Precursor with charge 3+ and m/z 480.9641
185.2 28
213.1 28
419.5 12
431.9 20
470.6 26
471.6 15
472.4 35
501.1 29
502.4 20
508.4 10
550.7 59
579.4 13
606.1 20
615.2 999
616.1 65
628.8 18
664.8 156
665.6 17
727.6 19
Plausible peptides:
1) IVEVVSLAGALGGKK (very likely)
Mods: none
Precursor mass error: -0.5 ppm
Share of listed intensity explained: 83%
Bond coverage: 5 of 14
Observed mass: 1439.870 Da
Fragment ions: 501.1 -> y11^2, 550.7 -> y12^2, 615.2 -> y13^2, 664.8 -> y14^2, 213.1 -> b2, 470.6 -> b10^2, 185.2 -> a2

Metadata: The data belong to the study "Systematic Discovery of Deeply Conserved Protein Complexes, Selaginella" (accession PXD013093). The material is from Selaginella moellendorffii. Enzyme: trypsin. Mass spectrometer used: Orbitrap Fusion Lumos. Fragment masses are of low resolution, good to about 0.5 m/z.